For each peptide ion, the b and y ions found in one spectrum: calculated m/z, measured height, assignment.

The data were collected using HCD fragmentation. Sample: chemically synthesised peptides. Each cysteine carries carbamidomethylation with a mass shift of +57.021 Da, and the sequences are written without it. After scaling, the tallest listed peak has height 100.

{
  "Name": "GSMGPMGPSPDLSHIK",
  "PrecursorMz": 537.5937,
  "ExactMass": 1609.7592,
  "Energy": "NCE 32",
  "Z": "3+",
  "data": {"809.45": [100, "y7+"], "1050.56": [86, "y10+"], "668.34": [74, "y13++"], "639.83": [70, "y12++"], "405.23": [68, "y7++"], "993.54": [53, "y9+"], "525.78": [35, "y10++"], "597.37": [28, "y5+"], "896.48": [27, "y8+"], "712.40": [26, "y6+"], "497.27": [24, "y9++"], "1181.60": [22, "y11+"], "484.29": [21, "y4+"], "591.30": [17, "y11++"], "333.12": [15, "b4+"], "260.20": [14, "y2+"], "145.06": [14, "b2+"], "397.26": [13, "y3+"], "147.11": [12, "y1+"], "276.10": [5, "b3+"], "618.24": [5, "b7+"], "448.75": [4, "y8++"], "733.86": [4, "y14++"], "299.19": [4, "y5++"], "430.18": [2, "b5+"], "561.22": [2, "b6+"], "802.32": [1, "b9+"], "777.38": [1, "y15++"]}
}

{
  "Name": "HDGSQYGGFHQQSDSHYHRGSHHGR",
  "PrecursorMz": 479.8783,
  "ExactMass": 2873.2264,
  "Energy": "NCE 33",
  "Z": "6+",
  "data": {"553.77": [100, "y9++"], "444.21": [74, "y11+++"], "525.21": [49, "b5+"], "397.15": [43, "b4+"], "472.24": [43, "y8++"], "665.82": [43, "y11++"], "253.09": [42, "b2+"], "622.30": [40, "y10++"], "766.85": [31, "y13++"], "642.63": [29, "y16+++"], "415.20": [19, "y10+++"], "310.11": [19, "b3+"], "729.66": [15, "y19+++"], "175.12": [14, "y1+"], "830.88": [13, "y14++"], "894.90": [13, "y15++"], "723.33": [11, "y12++"], "596.94": [11, "y15+++"], "232.14": [9, "y2+"]}
}

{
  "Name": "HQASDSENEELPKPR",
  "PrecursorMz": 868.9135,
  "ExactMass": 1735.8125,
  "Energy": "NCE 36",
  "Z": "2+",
  "data": {"266.12": [100, "b2+"], "1471.70": [64, "y13+"], "497.32": [50, "y4+"], "1198.61": [45, "y10+"], "1400.67": [43, "y12+"], "610.40": [39, "y5+"], "272.17": [35, "y2+"], "982.53": [26, "y8+"], "739.45": [22, "y6+"], "337.16": [21, "b3+"], "539.22": [11, "b5+"], "1313.63": [11, "y11+"], "175.12": [9, "y1+"], "800.38": [6, "y14++"]}
}

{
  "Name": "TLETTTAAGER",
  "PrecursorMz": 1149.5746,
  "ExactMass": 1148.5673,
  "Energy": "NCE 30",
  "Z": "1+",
  "data": {"175.12": [100, "y1+"], "806.40": [91, "y8+"], "361.18": [17, "y3+"], "503.26": [16, "y5+"], "432.22": [15, "y4+"], "215.14": [12, "b2+"], "445.23": [12, "b4+"], "705.35": [11, "y7+"], "789.40": [10, "b8+"], "604.30": [10, "y6+"], "718.36": [8, "b7+"]}
}

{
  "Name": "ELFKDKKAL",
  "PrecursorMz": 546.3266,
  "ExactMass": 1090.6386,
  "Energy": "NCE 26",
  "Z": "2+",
  "data": {"480.78": [100, "b8++"], "425.26": [63, "y7++"], "849.52": [61, "y7+"], "445.26": [40, "b7++"], "481.81": [39, "y8++"], "243.13": [35, "b2+"], "203.14": [34, "y2+"], "702.45": [34, "y6+"], "459.33": [32, "y4+"], "633.32": [30, "b5+"], "889.51": [24, "b7+"], "574.36": [24, "y5+"], "761.42": [17, "b6+"], "331.23": [16, "y3+"], "132.10": [8, "y1+"], "960.55": [6, "b8+"], "390.20": [3, "b3+"]}
}

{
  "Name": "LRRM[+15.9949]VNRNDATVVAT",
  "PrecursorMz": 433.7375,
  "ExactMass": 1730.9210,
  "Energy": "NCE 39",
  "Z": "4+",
  "data": {"120.07": [100, "y1+"], "391.21": [54, "b9+++"], "448.57": [29, "b11+++"], "191.10": [19, "y2+"], "414.89": [13, "b10+++"], "586.31": [9, "b9++"], "481.59": [7, "b12+++"], "672.35": [6, "b11++"], "213.65": [6, "b3++"], "270.19": [4, "b2+"], "721.89": [4, "b12++"], "528.80": [3, "b8++"], "621.83": [3, "b10++"], "538.29": [2, "b14+++"], "352.87": [2, "b8+++"], "426.29": [2, "b3+"], "471.77": [2, "b7++"], "287.17": [1, "b4++"], "393.72": [1, "b6++"]}
}

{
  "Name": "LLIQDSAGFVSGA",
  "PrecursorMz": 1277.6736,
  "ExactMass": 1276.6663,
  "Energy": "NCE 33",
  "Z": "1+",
  "data": {"227.18": [100, "b2+"], "583.34": [41, "b5+"], "798.44": [39, "b8+"], "340.26": [34, "b3+"], "945.50": [28, "b9+"], "670.38": [22, "b6+"], "468.32": [21, "b4+"], "741.41": [15, "b7+"], "333.18": [13, "y4+"], "234.11": [11, "y3+"], "1044.57": [8, "b10+"], "608.30": [7, "y7+"], "938.42": [7, "y10+"], "695.34": [6, "y8+"], "1131.60": [5, "b11+"]}
}

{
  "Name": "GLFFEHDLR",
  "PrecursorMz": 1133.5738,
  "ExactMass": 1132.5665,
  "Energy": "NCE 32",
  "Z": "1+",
  "data": {"288.20": [100, "y2+"], "540.29": [45, "y4+"], "959.46": [29, "b8+"], "846.38": [26, "b7+"], "403.23": [12, "y3+"], "175.12": [10, "y1+"], "731.35": [6, "b6+"], "816.40": [4, "y6+"], "963.47": [4, "y7+"]}
}